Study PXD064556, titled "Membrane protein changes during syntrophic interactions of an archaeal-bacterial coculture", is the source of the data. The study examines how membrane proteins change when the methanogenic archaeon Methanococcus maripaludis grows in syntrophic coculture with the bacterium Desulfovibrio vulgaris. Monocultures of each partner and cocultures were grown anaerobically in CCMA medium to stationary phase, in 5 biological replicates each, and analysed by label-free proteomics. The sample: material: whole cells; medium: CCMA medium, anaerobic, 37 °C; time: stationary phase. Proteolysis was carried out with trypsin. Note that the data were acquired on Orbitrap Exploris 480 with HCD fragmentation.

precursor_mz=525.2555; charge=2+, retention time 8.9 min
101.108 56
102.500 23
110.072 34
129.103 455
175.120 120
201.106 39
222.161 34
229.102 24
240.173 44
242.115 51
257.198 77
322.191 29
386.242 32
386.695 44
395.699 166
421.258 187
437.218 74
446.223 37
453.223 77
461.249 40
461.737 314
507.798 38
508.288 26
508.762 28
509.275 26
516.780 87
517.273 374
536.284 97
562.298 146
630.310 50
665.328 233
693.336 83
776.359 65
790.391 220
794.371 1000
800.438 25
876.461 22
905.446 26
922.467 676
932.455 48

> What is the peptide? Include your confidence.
{"GTTPMTTQGR": "90%"}

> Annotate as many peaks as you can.
- 175.120: y1+
- 242.115: b3-H2O+
- 386.695: y7-H2O++
- 395.699: y7++
- 437.218: y8-H2O++
- 446.223: y8++
- 461.249: y4+
- 562.298: y5+
- 693.336: y6+
- 790.391: y7+

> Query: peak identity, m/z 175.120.
Peak at m/z 175.120, assigned y1+: the last residue (R), charge 1+.

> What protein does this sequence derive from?
Penicillin-binding protein (DVU_0786, Q72DZ3, Nitratidesulfovibrio vulgaris), residues 481 to 490.

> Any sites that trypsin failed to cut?
No missed sites.

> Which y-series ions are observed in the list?
y1, y4, y5, y6, y7 and y8.